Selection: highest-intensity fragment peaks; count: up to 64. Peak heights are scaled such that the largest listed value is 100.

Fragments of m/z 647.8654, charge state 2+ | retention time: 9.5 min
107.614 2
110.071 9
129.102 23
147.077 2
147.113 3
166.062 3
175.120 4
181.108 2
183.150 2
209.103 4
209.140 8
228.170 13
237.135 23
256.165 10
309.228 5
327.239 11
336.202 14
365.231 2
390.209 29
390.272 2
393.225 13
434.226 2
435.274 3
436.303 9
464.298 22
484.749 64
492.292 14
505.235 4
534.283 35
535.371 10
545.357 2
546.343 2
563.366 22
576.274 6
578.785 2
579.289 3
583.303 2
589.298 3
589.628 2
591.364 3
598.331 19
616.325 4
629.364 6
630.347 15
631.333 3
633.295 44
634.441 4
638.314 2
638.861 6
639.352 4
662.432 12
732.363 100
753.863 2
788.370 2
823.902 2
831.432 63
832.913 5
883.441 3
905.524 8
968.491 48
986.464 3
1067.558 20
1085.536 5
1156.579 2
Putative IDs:
1) VKVHVVGADGTGR (high, 99%)
Chemical formula: C55H95N19O17
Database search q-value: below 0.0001
Protein match: 1,4-alpha-glucan branching enzyme (Amuc_1751, B2UML3)
Location: 116-128
Order not shown by the fragments: G10-G12
Annotated peaks:
- 175.120: y1
- 390.209: y4
- 505.235: y5
- 576.274: y6
- 633.295: y7
- 732.363: y8
- 831.432: y9
- 968.491: y10
- 484.749: y10^2
- 1067.558: y11
- 534.283: y11^2
- 598.331: y12^2
- 228.170: b2
- 327.239: b3
- 464.298: b4
- 563.366: b5
- 662.432: b6
- 905.524: b9
- 309.228: b3-H2O
- 545.357: b5-H2O
- 546.343: b5-NH3
- 436.303: a4
- 535.371: a5
- 634.441: a6
- 638.861: p-H2O^2
- 639.352: p-NH3^2
- 209.140: int. VH-CO
- 237.135: int. VH
- 256.165: int. VVG
- 336.202: int. VHV
- 365.231: int. KVH
- 393.225: int. HVVG
- 435.274: int. VHVV
- 110.071: immonium H

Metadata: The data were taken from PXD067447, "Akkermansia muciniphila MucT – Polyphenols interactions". Sample from Akkermansia muciniphila ATCC BAA-835. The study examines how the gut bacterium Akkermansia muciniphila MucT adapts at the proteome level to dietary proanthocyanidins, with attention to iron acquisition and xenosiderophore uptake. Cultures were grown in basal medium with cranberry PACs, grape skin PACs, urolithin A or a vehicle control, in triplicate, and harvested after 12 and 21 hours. Experimental condition: strain: MucT (ATCC BAA-835); material: cells; medium: basal medium; treatment: vehicle control; time: 21 h. Proteolysis was carried out with trypsin. The mass spectrometer used was Orbitrap Exploris 480, with HCD as the fragmentation method.